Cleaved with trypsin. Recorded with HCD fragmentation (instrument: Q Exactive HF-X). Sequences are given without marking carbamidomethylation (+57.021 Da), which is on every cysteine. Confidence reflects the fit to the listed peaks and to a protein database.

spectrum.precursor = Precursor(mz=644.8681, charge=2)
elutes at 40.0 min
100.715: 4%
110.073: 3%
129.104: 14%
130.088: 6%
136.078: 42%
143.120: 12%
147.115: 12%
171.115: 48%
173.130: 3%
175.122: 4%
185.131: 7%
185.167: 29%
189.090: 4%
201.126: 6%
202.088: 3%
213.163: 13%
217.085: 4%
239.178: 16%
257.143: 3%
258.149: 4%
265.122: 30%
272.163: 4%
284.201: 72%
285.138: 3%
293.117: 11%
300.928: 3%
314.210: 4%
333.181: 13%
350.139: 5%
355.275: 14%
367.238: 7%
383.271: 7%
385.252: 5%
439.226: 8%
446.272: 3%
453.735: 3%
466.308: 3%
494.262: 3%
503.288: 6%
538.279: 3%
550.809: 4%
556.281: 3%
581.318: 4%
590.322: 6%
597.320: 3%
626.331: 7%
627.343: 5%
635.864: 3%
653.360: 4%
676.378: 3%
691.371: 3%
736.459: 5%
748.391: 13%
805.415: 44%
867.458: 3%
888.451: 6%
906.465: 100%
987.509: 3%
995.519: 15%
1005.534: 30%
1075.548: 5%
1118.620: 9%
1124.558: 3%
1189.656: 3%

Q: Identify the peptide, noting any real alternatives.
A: VALVTGGTSGIGEK
ID confidence: secure, 99%
Lower-ranked matches: nothing close

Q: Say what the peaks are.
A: 906.465 is y10 | 284.201 is b3 | 171.115 is b2 | 805.415 is y9 | 1005.534 is y11 | 185.167 is internal LV-CO | 129.104 is y1-H2O | 355.275 is a4 | 213.163 is internal LV | 333.181 is y3 | 748.391 is y8 | 143.120 is a2 | 147.115 is y1 | 1118.620 is y12 | 383.271 is b4 | 185.131 is internal AL | 888.451 is y10-H2O | 590.322 is y6 | 201.126 is internal VT | 503.288 is y5 | 130.088 is y1-NH3 | 385.252 is internal ALVT | 550.809 is y12-H2O^2 | 189.090 is internal TS | 258.149 is y2-H2O | 314.210 is internal LVT | 173.130 is internal VT-CO | 453.735 is y10^2 | 691.371 is y7 | 446.272 is y4 | 635.864 is prec-H2O^2 | 466.308 is b5-H2O | 1189.656 is y13 | 494.262 is y11-H2O^2
Looks chimeric with: YEGADVTIYEK, 2+, precursor 644.32. Ions: 293.117 is b2 | 350.139 is b3 | 439.226 is y3 | 653.360 is y5 | 867.458 is y7 | 995.519 is y9 | 1124.558 is y10